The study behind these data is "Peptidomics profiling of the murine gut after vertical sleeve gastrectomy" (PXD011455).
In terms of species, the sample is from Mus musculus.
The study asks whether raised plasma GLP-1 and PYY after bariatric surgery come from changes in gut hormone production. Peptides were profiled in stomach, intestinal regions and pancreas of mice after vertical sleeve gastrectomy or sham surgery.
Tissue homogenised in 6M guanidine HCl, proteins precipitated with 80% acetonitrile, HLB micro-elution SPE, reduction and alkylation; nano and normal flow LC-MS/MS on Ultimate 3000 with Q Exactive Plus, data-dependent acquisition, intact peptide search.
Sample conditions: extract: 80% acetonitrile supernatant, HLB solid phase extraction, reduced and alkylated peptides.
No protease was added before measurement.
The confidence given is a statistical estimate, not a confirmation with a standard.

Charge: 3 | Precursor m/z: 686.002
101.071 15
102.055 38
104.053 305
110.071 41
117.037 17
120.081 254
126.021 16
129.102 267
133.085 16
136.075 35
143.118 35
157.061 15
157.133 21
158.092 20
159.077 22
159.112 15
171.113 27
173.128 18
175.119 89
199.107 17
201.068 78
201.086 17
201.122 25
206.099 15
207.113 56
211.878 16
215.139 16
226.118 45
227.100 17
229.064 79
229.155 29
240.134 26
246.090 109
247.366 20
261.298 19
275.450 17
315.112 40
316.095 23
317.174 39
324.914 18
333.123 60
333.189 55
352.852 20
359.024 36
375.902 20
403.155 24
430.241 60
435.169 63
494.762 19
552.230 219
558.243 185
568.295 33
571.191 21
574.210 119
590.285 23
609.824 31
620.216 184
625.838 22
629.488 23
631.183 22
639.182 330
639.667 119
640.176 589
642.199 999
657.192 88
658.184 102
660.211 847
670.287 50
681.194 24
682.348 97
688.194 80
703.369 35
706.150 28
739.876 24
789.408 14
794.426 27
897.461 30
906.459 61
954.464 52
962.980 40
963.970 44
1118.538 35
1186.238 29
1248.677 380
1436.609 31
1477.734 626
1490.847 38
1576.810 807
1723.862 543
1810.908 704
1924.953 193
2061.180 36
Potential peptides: {"MNSFVNDIFERIAGEASR": "confident, 99%"}
Modified residues: none
Calculated monoisotopic mass: 2054.9844 Da
Matched intensity: 46%
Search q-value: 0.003
Measured neutral mass: 2054.984 Da
Assigned peaks:
102.06 → imm E
104.05 → imm M
120.08 → imm F
158.09 → y1-NH3+
159.08 → internal AS
175.12 → y1+
201.09 → internal EA
229.06 → b2-NH3+
246.09 → b2+
315.11 → b3-H2O+
316.10 → b3-NH3+
333.12 → b3+
333.19 → y3+
430.24 → y8++
494.76 → y9++
568.30 → y10++
590.29 → y6+
682.35 → y12++
703.37 → y7+
954.46 → y17-NH3++
962.98 → y17++
1248.68 → y11+
1477.73 → y13+
1576.81 → y14+
1723.86 → y15+
1810.91 → y16+
1924.95 → y17+